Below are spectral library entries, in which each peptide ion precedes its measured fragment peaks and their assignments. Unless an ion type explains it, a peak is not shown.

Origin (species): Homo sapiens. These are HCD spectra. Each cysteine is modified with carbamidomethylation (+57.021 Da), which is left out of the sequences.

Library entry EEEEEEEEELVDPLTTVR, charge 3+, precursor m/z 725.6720
• 175.120 → 10 <y1+>
• 187.145 → 3 <internal-LT-CO>
• 213.089 → 3 <internal-DP>
• 215.140 → 3 <internal-LT>
• 231.100 → 3 <a2+>
• 241.084 → 16 <b2-H2O+>
• 243.134 → 5 <internal-EL>
• 259.095 → 21 <b2+>
• 343.714 → 7 <y6++>
• 370.127 → 14 <b3-H2O+>
• 388.137 → 16 <b3+>
• 476.287 → 14 <y4+>
• 499.171 → 7 <b4-H2O+>
• 517.185 → 5 <b4+>
• 589.367 → 5 <y5+>
• 646.225 → 5 <b5+>
• 686.423 → 100 <y6+>
• 757.254 → 5 <b6-H2O+>
• 775.267 → 11 <b6+>
• 801.450 → 56 <y7+>
• 900.524 → 33 <y8+>
• 904.307 → 5 <b7+>
• 1013.597 → 4 <y9+>
• 1162.399 → 17 <b9+>
How sure: 99%

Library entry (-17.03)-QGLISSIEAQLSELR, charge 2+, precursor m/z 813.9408
• 173.129 → 4 <internal-IS-CO>
• 175.119 → 12 <y1+>
• 183.113 → 8 <internal-IS-H2O>
• 201.124 → 8 <internal-IS>
• 243.135 → 4 <internal-IE>
• 254.150 → 5 <a3+>
• 270.145 → 6 <internal-ISS-H2O>
• 271.177 → 1 <y2-NH3+>
• 282.145 → 5 <b3+>
• 288.156 → 2 <internal-ISS>
• 288.204 → 19 <y2+>
• 311.136 → 2 <internal-EAQ-H2O>
• 314.208 → 3 <internal-LIS>
• 329.146 → 2 <internal-EAQ>
• 330.167 → 2 <internal-SIE>
• 367.235 → 51 <a4+>
• 395.229 → 47 <b4+>
• 417.199 → 6 <internal-SSIE>
• 417.246 → 12 <y3+>
• 454.267 → 2 <a5+>
• 464.251 → 17 <b5-H2O+>
• 482.262 → 28 <b5+>
• 504.278 → 27 <y4+>
• 551.284 → 8 <b6-H2O+>
• 569.294 → 2 <b6+>
• 617.363 → 24 <y5+>
• 664.367 → 11 <b7-H2O+>
• 682.377 → 2 <b7+>
• 727.408 → 2 <y6-H2O+>
• 728.393 → 4 <y6-NH3+>
• 745.421 → 25 <y6+>
• 799.434 → 2 <y7-NH3+>
• 811.418 → 4 <b8+>
• 816.458 → 54 <y7+>
• 882.459 → 2 <b9+>
• 927.488 → 7 <y8-H2O+>
• 945.501 → 100 <y8+>
• 1058.585 → 38 <y9+>
• 1123.602 → 2 <b11+>
• 1127.608 → 3 <y10-H2O+>
• 1145.618 → 60 <y10+>
• 1214.641 → 6 <y11-H2O+>
• 1232.650 → 74 <y11+>
• 1345.736 → 2 <y12+>
How sure: 99%

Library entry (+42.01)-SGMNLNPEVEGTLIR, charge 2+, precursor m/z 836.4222
• 169.061 → 4 <b2-H2O+>
• 175.119 → 2 <y1+>
• 200.139 → 1 <internal-NL-CO>
• 228.135 → 4 <internal-NL>
• 300.100 → 4 <b3-H2O+>
• 401.284 → 1 <y3+>
• 414.144 → 13 <b4-H2O+>
• 415.128 → 2 <b4-NH3+>
• 432.154 → 2 <b4+>
• 498.287 → 1 <y9-H2O++>
• 507.288 → 2 <y9++>
• 517.244 → 1 <a5+>
• 527.229 → 10 <b5-H2O+>
• 545.240 → 4 <b5+>
• 559.358 → 8 <y5+>
• 641.271 → 2 <b6-H2O+>
• 642.255 → 6 <b6-NH3+>
• 659.279 → 2 <b6+>
• 688.393 → 8 <y6+>
• 787.468 → 6 <y7+>
• 916.517 → 2 <y8+>
• 995.547 → 2 <y9-H2O+>
• 1013.562 → 100 <y9+>
• 1110.580 → 4 <y10-NH3+>
• 1127.602 → 28 <y10+>
• 1240.680 → 5 <y11+>
• 1354.746 → 1 <y12+>
How sure: 99%

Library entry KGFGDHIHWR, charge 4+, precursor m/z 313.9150
• 110.072 → 42 <Imm-H>
• 120.082 → 90 <Imm-F>
• 159.092 → 11 <Imm-W>
• 169.098 → 5 <b2-NH3+>
• 172.590 → 9 <y2-NH3++>
• 175.120 → 26 <y1+>
• 177.103 → 100 <internal-GF-CO>
• 205.099 → 11 <internal-GF>
• 223.156 → 17 <internal-HI-CO>
• 249.633 → 8 <y3++>
• 250.139 → 8 <y5+++>
• 251.151 → 14 <internal-HI>
• 253.094 → 5 <internal-DH>
• 306.176 → 6 <y4++>
• 309.659 → 19 <p-NH3++++>
• 309.909 → 14 <p-NH3++++ isotope>
• 310.116 → 28 <internal-GDH>
• 316.167 → 3 <b3-NH3+>
• 344.172 → 8 <y2-NH3+>
• 356.513 → 4 <y8+++>
• 361.200 → 83 <y2+>
• 373.188 → 11 <b4-NH3+>
• 374.706 → 22 <y5++>
• 423.202 → 11 <internal-GDHI>
• 432.218 → 3 <y6++>
• 451.725 → 24 <y7-H2O++>
• 460.730 → 46 <y7++>
• 488.216 → 12 <b5-NH3+>
• 498.260 → 74 <y3+>
• 611.344 → 31 <y4+>
• 625.279 → 5 <b6-NH3+>
How sure: 99%

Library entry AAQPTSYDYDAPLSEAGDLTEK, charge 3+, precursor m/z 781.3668
• 101.072 → 58 <Imm-Q>
• 115.088 → 19 <a2+>
• 129.103 → 34 <y1-H2O+>
• 136.077 → 36 <Imm-Y>
• 143.083 → 29 <b2+>
• 147.114 → 13 <y1+>
• 171.114 → 5 <internal-PT-CO>
• 183.151 → 44 <internal-PL-CO>
• 187.072 → 6 <internal-DA>
• 199.109 → 11 <internal-PT>
• 201.125 → 5 <internal-LS>
• 211.145 → 26 <internal-PL>
• 217.084 → 6 <internal-SE>
• 226.121 → 5 <internal-QP>
• 251.104 → 5 <internal-SY>
• 258.147 → 7 <y2-H2O+>
• 271.143 → 26 <b3+>
• 276.157 → 7 <y2+>
• 279.099 → 18 <internal-YD>
• 280.167 → 14 <internal-PLS-H2O>
• 298.179 → 15 <internal-PLS>
• 357.179 → 19 <internal-AGDL>
• 377.209 → 21 <y3+>
• 394.128 → 5 <internal-DYD>
• 427.221 → 5 <internal-PLSE>
• 490.292 → 20 <y4+>
• 571.292 → 6 <y11-H2O++>
• 580.298 → 60 <y11++>
• 662.340 → 54 <y6+>
• 719.345 → 5 <b7+>
• 733.376 → 61 <y7+>
• 862.421 → 34 <y8+>
• 949.452 → 100 <y9+>
• 1062.535 → 26 <y10+>
• 1112.454 → 11 <b10+>
• 1159.587 → 64 <y11+>
• 1165.479 → 7 <b11-H2O+>
• 1183.497 → 25 <b11+>
• 1230.618 → 5 <y12+>
How sure: 99%